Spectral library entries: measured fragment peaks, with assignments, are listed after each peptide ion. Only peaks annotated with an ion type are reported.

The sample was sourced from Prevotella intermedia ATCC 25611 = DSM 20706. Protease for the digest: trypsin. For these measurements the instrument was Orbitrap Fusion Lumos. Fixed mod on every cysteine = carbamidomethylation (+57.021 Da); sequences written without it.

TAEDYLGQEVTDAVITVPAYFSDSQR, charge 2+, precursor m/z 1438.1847
1) 175.118 (I=3) <y1>
2) 390.209 (I=13) <y3>
3) 417.161 (I=3) <b4>
4) 552.234 (I=3) <a5>
5) 562.213 (I=3) <b5-H2O>
6) 580.225 (I=4) <b5>
7) 592.267 (I=5) <y5>
8) 665.317 (I=2) <a6>
9) 675.297 (I=3) <b6-H2O>
10) 693.308 (I=4) <b6>
11) 732.318 (I=2) <b7-H2O>
12) 739.336 (I=6) <y6>
13) 750.327 (I=2) <b7>
14) 860.377 (I=2) <b8-H2O>
15) 878.388 (I=3) <b8>
16) 902.401 (I=4) <y7>
17) 973.436 (I=2) <y8>
18) 989.418 (I=2) <b9-H2O>
19) 1007.432 (I=5) <b9>
20) 1052.478 (I=2) <y9-H2O>
21) 1053.468 (I=5) <y9-NH3>
22) 1070.489 (I=100) <y9>
23) 1106.498 (I=4) <b10>
24) 1169.558 (I=13) <y10>
25) 1270.601 (I=26) <y11>
26) 1383.689 (I=21) <y12>
27) 1393.611 (I=2) <b13>
28) 1482.757 (I=7) <y13>
29) 1553.793 (I=7) <y14>
30) 1668.826 (I=5) <y15>
31) 1769.869 (I=8) <y16>
32) 1868.937 (I=2) <y17>
33) 1869.939 (I=3) <y17 13C>
Match probability: 99%

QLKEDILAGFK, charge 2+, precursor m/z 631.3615
1) 120.080 (I=12) <imm(F)>
2) 129.102 (I=43) <y1-H2O>
3) 130.086 (I=7) <y1-NH3>
4) 147.113 (I=20) <y1>
5) 214.155 (I=23) <a2>
6) 224.139 (I=17) <b2-H2O>
7) 294.181 (I=12) <y2>
8) 351.203 (I=21) <y3>
9) 422.240 (I=20) <y4>
10) 482.261 (I=8) <b4-NH3>
11) 510.790 (I=14) <y9++>
12) 535.323 (I=12) <y5>
13) 596.304 (I=6) <b5-H2O>
14) 597.288 (I=7) <b5-NH3>
15) 622.356 (I=97) <p-H2O++>
16) 622.852 (I=100) <p-NH3++>
17) 648.408 (I=14) <y6>
18) 763.434 (I=20) <y7>
19) 874.467 (I=8) <y8-H2O>
20) 892.477 (I=44) <y8>
21) 1020.571 (I=40) <y9>
Match probability: 99%

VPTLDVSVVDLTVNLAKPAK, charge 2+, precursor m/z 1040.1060
1) 129.102 (I=17) <y1-H2O>
2) 169.133 (I=16) <a2>
3) 197.128 (I=17) <b2>
4) 199.107 (I=17) <internal PT>
5) 200.139 (I=11) <y2-H2O>
6) 294.181 (I=14) <internal PTL-H2O>
7) 298.176 (I=26) <b3>
8) 312.191 (I=14) <internal PTL>
9) 315.202 (I=70) <y3>
10) 383.265 (I=10) <a4>
11) 411.259 (I=13) <b4>
12) 427.218 (I=79) <internal PTLD>
13) 443.297 (I=28) <y4>
14) 498.292 (I=14) <a5>
15) 508.276 (I=19) <b5-H2O>
16) 514.334 (I=14) <y5>
17) 526.287 (I=100) <b5>
18) 597.361 (I=24) <a6>
19) 625.355 (I=34) <b6>
20) 694.376 (I=33) <b7-H2O>
21) 712.387 (I=20) <b7>
22) 741.462 (I=19) <y7>
23) 793.445 (I=24) <b8-H2O>
24) 811.455 (I=27) <b8>
25) 840.531 (I=14) <y8>
26) 941.574 (I=18) <y9>
27) 990.571 (I=19) <y19++>
28) 1025.548 (I=18) <b10>
29) 1054.661 (I=27) <y10>
30) 1169.687 (I=50) <y11>
31) 1268.755 (I=79) <y12>
32) 1367.823 (I=31) <y13>
33) 1454.855 (I=89) <y14>
34) 1553.924 (I=30) <y15>
35) 1668.950 (I=24) <y16>
36) 1782.031 (I=10) <y17>
37) 1883.080 (I=16) <y18>
Match probability: 99%

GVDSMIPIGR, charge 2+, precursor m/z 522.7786
1) 86.096 (I=5) <imm(L/I)>
2) 104.053 (I=5) <imm(M)>
3) 129.102 (I=60) <a2>
4) 157.097 (I=25) <b2>
5) 175.119 (I=4) <y1>
6) 203.066 (I=5) <internal DS>
7) 219.080 (I=3) <internal SM>
8) 232.141 (I=3) <y2>
9) 272.124 (I=7) <b3>
10) 316.096 (I=9) <internal DSM-H2O>
11) 334.107 (I=6) <internal DSM>
12) 424.267 (I=3) <y4-H2O>
13) 425.251 (I=7) <y4-NH3>
14) 442.277 (I=100) <y4>
15) 472.186 (I=3) <b5-H2O>
16) 490.197 (I=5) <b5>
17) 555.361 (I=41) <y5>
18) 686.402 (I=19) <y6>
19) 773.433 (I=25) <y7>
20) 888.460 (I=48) <y8>
Match probability: 99%

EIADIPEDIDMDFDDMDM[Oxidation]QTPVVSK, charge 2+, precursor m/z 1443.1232
1) 187.071 (I=14) <internal AD>
2) 197.128 (I=28) <internal PV>
3) 215.139 (I=26) <a2>
4) 225.123 (I=13) <b2-H2O>
5) 227.102 (I=10) <internal PE>
6) 234.145 (I=28) <y2>
7) 243.134 (I=36) <b2>
8) 296.160 (I=29) <b3-H2O>
9) 300.155 (I=14) <internal IAD>
10) 314.171 (I=11) <b3>
11) 333.213 (I=27) <y3>
12) 342.129 (I=58) <internal PED>
13) 358.161 (I=10) <internal EDI>
14) 411.187 (I=49) <b4-H2O>
15) 429.197 (I=94) <b4>
16) 455.213 (I=26) <internal DIPE>
17) 514.286 (I=16) <a5>
18) 529.334 (I=100) <y5>
19) 542.282 (I=13) <b5>
20) 570.240 (I=42) <internal PEDID>
21) 630.382 (I=24) <y6>
22) 841.475 (I=16) <y8-CH4SO>
23) 905.473 (I=21) <y8>
24) 956.504 (I=11) <y9-CH4SO>
25) 1020.501 (I=9) <y9>
26) 1151.545 (I=10) <y10>
27) 1172.478 (I=12) <y20++>
28) 1266.568 (I=13) <y11>
29) 1381.589 (I=9) <y12>
30) 1464.661 (I=10) <y13-CH4SO>
Match probability: 99%